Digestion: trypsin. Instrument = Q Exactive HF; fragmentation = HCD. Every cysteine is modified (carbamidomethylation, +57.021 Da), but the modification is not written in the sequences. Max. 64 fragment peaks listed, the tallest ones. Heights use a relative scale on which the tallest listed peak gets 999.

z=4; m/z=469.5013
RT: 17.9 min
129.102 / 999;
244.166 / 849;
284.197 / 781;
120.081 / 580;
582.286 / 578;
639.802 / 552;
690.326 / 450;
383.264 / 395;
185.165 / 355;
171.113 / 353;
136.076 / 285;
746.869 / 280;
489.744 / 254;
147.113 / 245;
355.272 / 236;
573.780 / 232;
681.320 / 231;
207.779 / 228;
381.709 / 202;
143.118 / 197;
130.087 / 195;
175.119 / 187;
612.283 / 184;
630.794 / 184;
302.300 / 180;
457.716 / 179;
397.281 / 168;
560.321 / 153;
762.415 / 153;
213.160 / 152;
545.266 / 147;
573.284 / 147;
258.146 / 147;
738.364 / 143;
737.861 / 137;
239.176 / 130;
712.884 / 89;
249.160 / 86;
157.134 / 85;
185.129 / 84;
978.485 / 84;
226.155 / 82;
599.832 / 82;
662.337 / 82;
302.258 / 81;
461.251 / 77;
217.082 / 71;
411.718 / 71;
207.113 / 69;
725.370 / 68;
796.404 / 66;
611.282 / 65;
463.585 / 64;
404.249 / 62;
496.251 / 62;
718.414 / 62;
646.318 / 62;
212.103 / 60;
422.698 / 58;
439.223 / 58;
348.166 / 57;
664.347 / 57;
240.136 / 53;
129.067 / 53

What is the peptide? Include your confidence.
VALVITDGQTDSRDKEK
Confidence in the match: firm, 99%

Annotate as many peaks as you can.
129.10 y1-H2O, 130.09 y1-NH3, 143.12 a2, 147.11 y1, 157.13 internal AL-CO, 171.11 b2, 185.13 internal AL, 185.17 internal LV-CO, 213.16 internal LV, 217.08 internal TD, 258.15 y2-H2O, 284.20 b3, 355.27 a4, 381.71 y6^2+, 383.26 b4, 397.28 internal ALVI, 404.25 y3, 439.22 y7^2+, 489.74 y8^2+, 545.27 y9-NH3^2+, 573.28 y10-H2O^2+, 573.78 y10-NH3^2+, 582.29 y10^2+, 630.79 y11-H2O^2+, 639.80 y11^2+, 681.32 y12-H2O^2+, 690.33 y12^2+, 737.86 y13-H2O^2+, 738.36 y13-H2O^2+ isotope, 746.87 y13^2+, 762.42 y6, 796.40 y14^2+, 978.49 y8

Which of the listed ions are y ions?
y1, y3, y6, y7, y8, y10, y11, y12, y13 and y14.